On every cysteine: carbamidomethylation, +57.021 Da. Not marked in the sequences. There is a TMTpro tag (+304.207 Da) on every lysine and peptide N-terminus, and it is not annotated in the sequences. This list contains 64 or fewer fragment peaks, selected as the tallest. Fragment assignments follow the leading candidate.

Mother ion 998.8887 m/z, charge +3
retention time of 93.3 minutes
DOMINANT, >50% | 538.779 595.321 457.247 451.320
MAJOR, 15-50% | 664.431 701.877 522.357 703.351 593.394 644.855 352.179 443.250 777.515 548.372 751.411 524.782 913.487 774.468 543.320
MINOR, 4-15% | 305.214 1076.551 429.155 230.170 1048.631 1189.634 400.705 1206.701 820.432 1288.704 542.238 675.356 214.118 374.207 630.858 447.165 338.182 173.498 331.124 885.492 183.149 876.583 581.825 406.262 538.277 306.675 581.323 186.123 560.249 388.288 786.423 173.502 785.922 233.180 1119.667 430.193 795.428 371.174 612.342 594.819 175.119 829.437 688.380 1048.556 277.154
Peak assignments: 538.78 (b6++), 595.32 (b7++), 457.25 (b5++), 451.32 (y1), 664.43 (y4), 701.88 (b9++), 522.36 (y2), 703.35 (b3), 593.39 (y3), 644.86 (b8++), 352.18 (b3++), 777.52 (y5), 751.41 (b10++), 913.49 (b5), 543.32 (b2), 305.21 (intact tag), 1076.55 (b6), 1048.63 (y8), 1189.63 (b7), 400.71 (b4++), 1206.70 (y10), 1288.70 (b8), 675.36 (a3), 214.12 (internal VN), 374.21 (internal PIY), 331.12 (internal SAGD), 885.49 (a5), 876.58 (y6), 406.26 (b1), 186.12 (internal VN-CO), 786.42 (b11-H2O++ iso1), 785.92 (b11-H2O++), 1119.67 (y9), 371.17 (internal CPI), 829.44 (b12-H2O++), 1048.56 (a6), 277.15 (internal IY)
Leading candidate: THCPIYLVNVSSISAGDVIAAAK
Reliability: 0.99
Lower-ranked matches: n/a
PTMs: only the fixed ones
Calculated monoisotopic mass: 2993.6505 Da
Precursor error: -2.1 ppm
Share of listed intensity explained: 76%
Bonds covered: 19 of 22
Observed mass: 2993.644 Da
Residues the ladder does not order: S11-I13, G16-D17

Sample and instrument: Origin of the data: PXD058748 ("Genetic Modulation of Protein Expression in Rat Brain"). The material is from Rattus norvegicus. For digestion, trypsin was used. MS2 spectra: HCD, acquired on Orbitrap Fusion.